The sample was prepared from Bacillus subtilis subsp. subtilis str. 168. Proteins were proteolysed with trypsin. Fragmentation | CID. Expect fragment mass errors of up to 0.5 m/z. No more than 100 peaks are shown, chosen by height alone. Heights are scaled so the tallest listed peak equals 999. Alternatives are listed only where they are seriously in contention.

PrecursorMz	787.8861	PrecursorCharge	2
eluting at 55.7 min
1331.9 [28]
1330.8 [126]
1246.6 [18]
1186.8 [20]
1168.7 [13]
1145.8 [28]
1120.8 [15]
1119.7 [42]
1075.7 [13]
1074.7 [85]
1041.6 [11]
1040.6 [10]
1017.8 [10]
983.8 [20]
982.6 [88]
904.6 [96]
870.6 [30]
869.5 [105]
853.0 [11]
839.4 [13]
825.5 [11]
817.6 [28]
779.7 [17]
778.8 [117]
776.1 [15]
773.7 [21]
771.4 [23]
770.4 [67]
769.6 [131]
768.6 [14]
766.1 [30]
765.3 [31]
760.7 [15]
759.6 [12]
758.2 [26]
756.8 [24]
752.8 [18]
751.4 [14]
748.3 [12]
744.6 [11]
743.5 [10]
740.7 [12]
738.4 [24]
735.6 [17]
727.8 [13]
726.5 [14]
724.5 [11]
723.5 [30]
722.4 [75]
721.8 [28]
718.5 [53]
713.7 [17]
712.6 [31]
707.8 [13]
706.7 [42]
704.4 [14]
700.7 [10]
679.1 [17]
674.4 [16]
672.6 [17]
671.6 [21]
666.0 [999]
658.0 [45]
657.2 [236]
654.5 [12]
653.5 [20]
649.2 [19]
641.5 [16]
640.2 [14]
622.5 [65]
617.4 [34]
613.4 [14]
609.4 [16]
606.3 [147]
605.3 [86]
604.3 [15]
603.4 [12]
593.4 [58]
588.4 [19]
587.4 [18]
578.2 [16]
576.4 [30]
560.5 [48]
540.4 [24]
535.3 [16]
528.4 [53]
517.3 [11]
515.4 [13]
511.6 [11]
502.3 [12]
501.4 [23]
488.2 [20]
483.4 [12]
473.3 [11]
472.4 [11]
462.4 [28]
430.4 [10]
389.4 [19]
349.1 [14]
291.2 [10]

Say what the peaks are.
869.5,y8
1119.7,y10
560.5,y10++
617.4,y11++
1330.8,y12
666.0,y12++
657.2,y12-H2O++
982.6,y9 or b8
778.8,prec-H2O++
870.6,y8 iso1
1120.8,y10 iso1
1331.9,y12 iso1

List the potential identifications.
1. MIPNHLFESSQSGK (99%)

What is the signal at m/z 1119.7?
The annotation at m/z 1119.7 is y10, which stands for the last 10 residues (HLFESSQSGK), charge 1+.

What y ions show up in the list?
y8, y10, y11 and y12.

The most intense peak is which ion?
Ion y12++ is the peak at m/z 666.0: the last 12 residues (PNHLFESSQSGK), charge 2+.

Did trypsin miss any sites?
No.